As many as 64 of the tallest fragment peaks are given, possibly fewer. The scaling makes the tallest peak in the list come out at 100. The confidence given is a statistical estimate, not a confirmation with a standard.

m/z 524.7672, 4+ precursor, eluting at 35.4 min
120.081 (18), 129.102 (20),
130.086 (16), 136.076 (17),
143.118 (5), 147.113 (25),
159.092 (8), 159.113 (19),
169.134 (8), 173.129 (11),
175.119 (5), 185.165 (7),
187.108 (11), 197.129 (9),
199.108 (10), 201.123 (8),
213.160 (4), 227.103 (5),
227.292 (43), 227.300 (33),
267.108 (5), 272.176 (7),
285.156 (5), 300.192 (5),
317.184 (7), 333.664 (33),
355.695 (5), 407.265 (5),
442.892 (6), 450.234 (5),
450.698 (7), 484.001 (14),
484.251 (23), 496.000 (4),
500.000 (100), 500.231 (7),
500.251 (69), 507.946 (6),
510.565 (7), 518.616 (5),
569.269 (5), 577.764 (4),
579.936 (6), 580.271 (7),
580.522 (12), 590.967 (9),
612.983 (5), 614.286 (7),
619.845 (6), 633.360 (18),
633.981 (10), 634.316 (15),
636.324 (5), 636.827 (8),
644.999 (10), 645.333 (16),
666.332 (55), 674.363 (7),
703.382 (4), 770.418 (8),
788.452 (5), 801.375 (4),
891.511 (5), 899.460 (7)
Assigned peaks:
mz,ion
147.113,y1 +K
407.265,y3 +FL
633.360,y5 +PE
317.184,y5^2
770.418,y6 +H
899.460,y7 +E
450.234,y7^2
666.332,y11^2
590.967,y15^3
633.981,y16^3 +E
500.000,y17^4 +P
197.129,b2 +VP
500.231,b9^2
129.102,y1-H2O
130.086,y1-NH3
169.134,a2
120.081,F immonium
500.251,y17^4 13C
634.316,y16^3 13C
Peptide matches:
1. VPEARPN[+0.9840]SM[+15.9949]VVEHPEFLK | high
Elemental formula: C93H146N24O29S
Precursor mass error: -0.5 ppm
Matched intensity: 48%
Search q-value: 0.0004
Protein: Gelsolin (GSN, P06396)
Protein positions: 44-61
Protein's organism: Homo sapiens
Order taken from the database: A4-N7, S8-M9, P14-E15, F16-L17

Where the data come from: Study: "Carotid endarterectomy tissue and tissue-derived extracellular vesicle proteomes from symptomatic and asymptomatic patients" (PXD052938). The biological material was derived from Homo sapiens. Proteins were digested with trypsin. Which instrument and fragmentation? Orbitrap Exploris 480 and HCD.